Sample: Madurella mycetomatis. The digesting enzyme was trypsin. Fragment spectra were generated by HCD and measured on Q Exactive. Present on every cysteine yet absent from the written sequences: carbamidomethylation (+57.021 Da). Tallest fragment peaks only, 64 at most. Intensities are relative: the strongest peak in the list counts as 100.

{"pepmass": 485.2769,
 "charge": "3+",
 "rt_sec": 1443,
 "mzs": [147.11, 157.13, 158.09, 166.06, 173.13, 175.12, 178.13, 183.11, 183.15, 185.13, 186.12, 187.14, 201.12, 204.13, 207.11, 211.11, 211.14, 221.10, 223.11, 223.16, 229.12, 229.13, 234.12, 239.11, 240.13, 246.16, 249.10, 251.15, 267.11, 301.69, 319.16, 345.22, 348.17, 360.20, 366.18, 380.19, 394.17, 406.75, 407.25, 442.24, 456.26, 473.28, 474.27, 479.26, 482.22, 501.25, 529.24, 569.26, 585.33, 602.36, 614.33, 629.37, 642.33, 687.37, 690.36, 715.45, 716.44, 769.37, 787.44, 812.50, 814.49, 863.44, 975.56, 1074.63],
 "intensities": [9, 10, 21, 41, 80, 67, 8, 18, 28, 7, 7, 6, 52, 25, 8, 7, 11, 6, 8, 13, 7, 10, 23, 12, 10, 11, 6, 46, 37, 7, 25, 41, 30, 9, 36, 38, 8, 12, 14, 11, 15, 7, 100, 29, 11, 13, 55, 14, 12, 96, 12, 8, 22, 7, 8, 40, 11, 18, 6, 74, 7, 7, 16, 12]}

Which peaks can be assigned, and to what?
158.09 is y1-NH3; 175.12 is y1; 183.15 is int(PL-CO); 211.14 is int(PL); 223.16 is a2; 229.13 is y2-NH3; 239.11 is int(HE-CO); 240.13 is b4++; 246.16 is y2; 249.10 is int(HE-H2O); 251.15 is b2; 267.11 is int(HE); 301.69 is y5++; 345.22 is y3; 348.17 is int(HEV-H2O); 366.18 is int(HEV); 380.19 is b3; 406.75 is y7++; 456.26 is y4-H2O; 473.28 is int(VYPL); 474.27 is y4; 479.26 is b4; 529.24 is int(HEVY); 585.33 is y5-NH3; 602.36 is y5; 614.33 is a5; 642.33 is b5; 715.45 is y6; 812.50 is y7; 975.56 is y8; 1074.63 is y9

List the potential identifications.
IHEVYPLKEVAR (99%)

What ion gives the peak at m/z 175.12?
At m/z 175.12 the ion is y1, which denotes the last residue (R), charge 1+.

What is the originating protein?
Probable quinone oxidoreductase (MMYC01_205872, A0A175W4P2), residues 312 to 323.

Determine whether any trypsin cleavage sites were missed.
1; cleavage was missed after K8.

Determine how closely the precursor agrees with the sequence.
The theoretical m/z is 485.2769, which gives an error of 0.0 ppm.